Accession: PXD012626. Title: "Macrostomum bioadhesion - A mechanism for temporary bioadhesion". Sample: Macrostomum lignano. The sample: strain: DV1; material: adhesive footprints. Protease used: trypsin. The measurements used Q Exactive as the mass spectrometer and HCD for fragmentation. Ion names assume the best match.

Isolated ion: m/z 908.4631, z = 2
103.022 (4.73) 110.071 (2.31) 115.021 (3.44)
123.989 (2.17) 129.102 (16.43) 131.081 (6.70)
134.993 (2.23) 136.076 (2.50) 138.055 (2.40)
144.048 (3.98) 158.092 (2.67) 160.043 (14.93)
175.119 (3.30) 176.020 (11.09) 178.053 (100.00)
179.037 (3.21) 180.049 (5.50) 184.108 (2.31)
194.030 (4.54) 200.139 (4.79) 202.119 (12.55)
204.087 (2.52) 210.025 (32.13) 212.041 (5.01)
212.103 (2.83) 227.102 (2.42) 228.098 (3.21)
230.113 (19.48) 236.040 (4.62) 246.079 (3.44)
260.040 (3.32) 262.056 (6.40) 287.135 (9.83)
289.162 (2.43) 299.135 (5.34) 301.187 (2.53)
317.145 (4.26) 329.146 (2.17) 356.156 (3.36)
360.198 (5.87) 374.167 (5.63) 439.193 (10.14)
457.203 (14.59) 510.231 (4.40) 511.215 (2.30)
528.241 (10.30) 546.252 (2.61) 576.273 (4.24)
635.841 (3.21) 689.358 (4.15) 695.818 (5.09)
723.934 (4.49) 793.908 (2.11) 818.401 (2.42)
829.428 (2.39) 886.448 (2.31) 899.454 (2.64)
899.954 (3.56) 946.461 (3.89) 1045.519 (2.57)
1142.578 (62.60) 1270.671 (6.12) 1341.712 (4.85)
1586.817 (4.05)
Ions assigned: y1 +R 175.119 | y3 +GG 289.162 | y4 +A 360.198 | y6 +SE 576.273 | y7 +I 689.358 | y8 +E 818.401 | y9 +Q 946.461 | y10 +V 1045.519 | y11 +P 1142.578 | y12 +K 1270.671 | y12++ 635.841 | y13 +A 1341.712 | y16 +GST 1586.817 | y16++ 793.908 | y17++ +A 829.428 | b2 +[Carbamidomethyl]-TA 230.113 | b3 +G 287.135 | b4 +S 374.167 | b6 +TA 546.252 | y1-NH3 158.092 | b2-H2O 212.103 | b4-H2O 356.156 | b5-H2O 457.203 | b6-H2O 528.241 | a1 131.081 | a2 202.119 | parent-H2O++ 899.454 | parent-NH3++ 899.954 | int(AK) 200.139 | int(TAK) 301.187 | int(AGST) 317.145
Possible identities:
#1 [Carbamidomethyl]-TAGSTAKPVQEISEAGGR	0.85
Modified residues: carbamidomethylation on the N-terminus; Chemical formula: C74H126N24O29; Mass error: -0.3 ppm; Cleavages seen: 15 of 17; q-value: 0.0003; Observed mass: 1814.912 Da; Residues the ladder does not order: S13-E14